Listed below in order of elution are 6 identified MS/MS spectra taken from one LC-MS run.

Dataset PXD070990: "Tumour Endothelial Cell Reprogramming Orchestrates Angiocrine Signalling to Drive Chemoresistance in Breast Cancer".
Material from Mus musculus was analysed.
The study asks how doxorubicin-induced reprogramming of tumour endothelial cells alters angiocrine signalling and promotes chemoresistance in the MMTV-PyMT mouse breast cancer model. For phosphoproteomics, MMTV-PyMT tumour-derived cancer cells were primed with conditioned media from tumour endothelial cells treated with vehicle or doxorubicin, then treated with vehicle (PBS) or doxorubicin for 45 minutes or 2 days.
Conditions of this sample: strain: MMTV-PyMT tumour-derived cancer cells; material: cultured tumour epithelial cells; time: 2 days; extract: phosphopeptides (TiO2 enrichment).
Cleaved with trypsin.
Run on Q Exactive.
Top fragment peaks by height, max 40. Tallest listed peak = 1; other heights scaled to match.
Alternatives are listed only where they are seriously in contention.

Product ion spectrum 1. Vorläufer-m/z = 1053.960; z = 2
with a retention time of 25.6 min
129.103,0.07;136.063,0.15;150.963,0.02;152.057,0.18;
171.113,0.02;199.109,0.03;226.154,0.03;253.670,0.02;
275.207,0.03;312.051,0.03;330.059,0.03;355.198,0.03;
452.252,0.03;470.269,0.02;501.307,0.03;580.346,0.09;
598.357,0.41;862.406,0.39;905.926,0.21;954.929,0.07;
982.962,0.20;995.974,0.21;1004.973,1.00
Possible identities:
1) TPSPKEEDEEAES[+79.9663]PPEKK | 85%
Monoisotopic mass: 2105.9042 Da; Explained intensity: 72%; Backbone bonds with an ion: 4 of 17; Source protein: Nuclear ubiquitous casein and cyclin-dependent kinase substrate 1 (Nucks1, Q80XU3); Protein positions: 202-219
Annotation: 275.207: y2; 501.307: y4; 598.357: y5; 199.109: b2; 129.103: y1-H2O; 580.346: y5-H2O; 862.406: y15-H3PO4^2+; 905.926: y16-H3PO4^2+; 171.113: a2; 1004.973: prec-H3PO4^2+; 226.154: internal-PK; 355.198: internal-PKE; 452.252: internal-PPEK

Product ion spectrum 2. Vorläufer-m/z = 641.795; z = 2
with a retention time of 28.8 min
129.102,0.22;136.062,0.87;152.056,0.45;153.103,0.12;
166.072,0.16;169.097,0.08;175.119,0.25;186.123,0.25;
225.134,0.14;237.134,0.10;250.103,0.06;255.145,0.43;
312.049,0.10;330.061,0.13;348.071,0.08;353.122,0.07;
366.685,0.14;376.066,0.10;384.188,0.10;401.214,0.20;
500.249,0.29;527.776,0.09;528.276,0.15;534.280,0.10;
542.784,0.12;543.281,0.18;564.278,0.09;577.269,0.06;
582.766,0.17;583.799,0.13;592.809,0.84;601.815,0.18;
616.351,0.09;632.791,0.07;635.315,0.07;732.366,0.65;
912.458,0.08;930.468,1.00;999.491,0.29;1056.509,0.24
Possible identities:
1) KGS[+79.9663]PTPAYPER | 99%
Monoisotopic mass: 1281.5755 Da; Explained intensity: 58%; Backbone bonds with an ion: 7 of 10; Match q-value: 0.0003; Source protein: Protein FAM83H (Fam83h, Q148V8)
Annotation: 175.119: y1; 401.214: y3; 564.278: y4; 635.315: y5; 732.366: y6; 366.685: y6^2+; 930.468: y8; 186.123: b2; 353.122: b3; 384.188: y3-NH3; 912.458: y8-H2O; 999.491: y9-H3PO4; 500.249: y9-H3PO4^2+; 1056.509: y10-H3PO4; 169.097: b2-NH3; 255.145: b3-H3PO4; 592.809: prec-H3PO4^2+; 632.791: prec-H2O^2+

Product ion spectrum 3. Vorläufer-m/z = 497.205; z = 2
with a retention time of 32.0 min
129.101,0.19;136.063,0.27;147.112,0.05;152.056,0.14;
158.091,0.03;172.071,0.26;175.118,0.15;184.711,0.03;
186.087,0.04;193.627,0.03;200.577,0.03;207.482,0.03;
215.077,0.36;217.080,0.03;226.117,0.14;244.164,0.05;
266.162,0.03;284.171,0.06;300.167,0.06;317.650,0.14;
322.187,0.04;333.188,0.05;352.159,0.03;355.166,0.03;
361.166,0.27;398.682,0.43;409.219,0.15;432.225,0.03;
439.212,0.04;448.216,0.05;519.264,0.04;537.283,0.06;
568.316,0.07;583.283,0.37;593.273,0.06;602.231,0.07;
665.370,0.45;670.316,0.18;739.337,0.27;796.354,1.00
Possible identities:
1) VGS[+79.9663]SSSSFR | 99%
Monoisotopic mass: 992.3964 Da; Explained intensity: 52%; Backbone bonds with an ion: 5 of 8; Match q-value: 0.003; Source protein: Keratin, type II cytoskeletal 8 (Krt8, P11679); Protein positions: 41-49
Annotation: 175.118: y1; 322.187: y2; 409.219: y3; 583.283: y5; 670.316: y6; 158.091: y1-NH3; 739.337: y7-H3PO4; 796.354: y8-H3PO4; 398.682: y8-H3PO4^2+; 226.117: b3-H3PO4; 129.101: a2; 448.216: prec-H3PO4^2+

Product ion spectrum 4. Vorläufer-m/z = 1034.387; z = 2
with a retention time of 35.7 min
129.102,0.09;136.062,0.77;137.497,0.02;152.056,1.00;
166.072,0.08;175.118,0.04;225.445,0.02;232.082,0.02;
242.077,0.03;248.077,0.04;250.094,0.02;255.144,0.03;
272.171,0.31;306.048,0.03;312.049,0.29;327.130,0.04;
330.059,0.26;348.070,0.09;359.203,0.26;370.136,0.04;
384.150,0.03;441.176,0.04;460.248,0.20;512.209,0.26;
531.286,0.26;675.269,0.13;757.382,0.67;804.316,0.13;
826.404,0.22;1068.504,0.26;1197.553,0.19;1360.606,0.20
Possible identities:
1) AAS[+79.9663]DGQYENQS[+79.9663]PEATSPR | 99%
Monoisotopic mass: 2066.7620 Da; Explained intensity: 53%; Backbone bonds with an ion: 6 of 17; Source protein: Tensin-1 (Tns1, E9Q0S6); Protein positions: 1052-1069
Annotation: 175.118: y1; 272.171: y2; 359.203: y3; 460.248: y4; 531.286: y5; 757.382: y7; 255.144: y2-NH3; 826.404: y8-H3PO4; 1068.504: y10-H3PO4; 1197.553: y11-H3PO4; 1360.606: y12-H3PO4; 327.130: b4-H3PO4; 384.150: b5-H3PO4; 512.209: b6-H3PO4; 675.269: b7-H3PO4; 804.316: b8-H3PO4

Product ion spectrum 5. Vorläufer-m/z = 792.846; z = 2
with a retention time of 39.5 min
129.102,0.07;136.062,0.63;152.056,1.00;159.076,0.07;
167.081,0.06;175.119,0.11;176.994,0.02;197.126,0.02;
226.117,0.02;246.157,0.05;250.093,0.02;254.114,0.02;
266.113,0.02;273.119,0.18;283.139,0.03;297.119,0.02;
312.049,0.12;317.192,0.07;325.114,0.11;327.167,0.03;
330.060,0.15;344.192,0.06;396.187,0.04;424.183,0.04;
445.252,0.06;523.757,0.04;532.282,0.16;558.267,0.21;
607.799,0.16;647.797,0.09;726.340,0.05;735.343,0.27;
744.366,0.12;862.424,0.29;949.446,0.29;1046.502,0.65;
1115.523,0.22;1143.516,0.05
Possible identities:
1) TGNVS[+79.9663]PSGC[+57.0215]LSQAAR | 99%
Monoisotopic mass: 1583.6763 Da; Explained intensity: 46%; Backbone bonds with an ion: 10 of 14; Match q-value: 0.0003; Source protein: Tumor necrosis factor alpha-induced protein 3 (Tnfaip3, Q60769); Protein positions: 567-581
Annotation: 175.119: y1; 246.157: y2; 317.192: y3; 445.252: y4; 532.282: y5; 862.424: y8; 949.446: y9; 1046.502: y10; 523.757: y10^2+; 159.076: b2; 273.119: b3; 1115.523: y11-H3PO4; 558.267: y11-H3PO4^2+; 607.799: y12-H3PO4^2+

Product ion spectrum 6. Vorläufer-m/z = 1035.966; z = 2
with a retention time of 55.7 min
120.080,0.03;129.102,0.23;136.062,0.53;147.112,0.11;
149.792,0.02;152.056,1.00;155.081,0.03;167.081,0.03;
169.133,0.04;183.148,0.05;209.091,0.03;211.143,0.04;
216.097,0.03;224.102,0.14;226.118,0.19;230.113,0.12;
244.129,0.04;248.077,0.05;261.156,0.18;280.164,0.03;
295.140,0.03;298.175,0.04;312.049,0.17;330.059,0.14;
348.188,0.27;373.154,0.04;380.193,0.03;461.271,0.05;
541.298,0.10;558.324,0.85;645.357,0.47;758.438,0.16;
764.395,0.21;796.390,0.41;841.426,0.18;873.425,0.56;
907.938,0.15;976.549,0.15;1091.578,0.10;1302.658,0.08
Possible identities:
1) ASS[+79.9663]PGPQM[+15.9949]QDAFLSPLSNK | 98%
Monoisotopic mass: 2069.9129 Da; Explained intensity: 67%; Backbone bonds with an ion: 11 of 18; Source protein: Guanine nucleotide exchange factor subunit RIC1 (Ric1, Q69ZJ7); Protein positions: 1186-1204
Annotation: 147.112: y1; 261.156: y2; 348.188: y3; 461.271: y4; 558.324: y5; 645.357: y6; 758.438: y7; 976.549: y9; 1091.578: y10; 796.390: y14^2+; 873.425: y16^2+; 129.102: y1-H2O; 244.129: y2-NH3; 541.298: y5-NH3; 1302.658: y12-CH4SO; 764.395: y14-CH4SO^2+; 841.426: y16-CH4SO^2+; 907.938: y17-H3PO4^2+; 155.081: internal-PG; 183.148: internal-PL-CO; 211.143: internal-PL; 226.118: internal-PQ; 280.164: internal-LSP-H2O; 298.175: internal-LSP; 373.154: internal-PQM[+15.9949]; 380.193: internal-PGPQ; 120.080: immonium F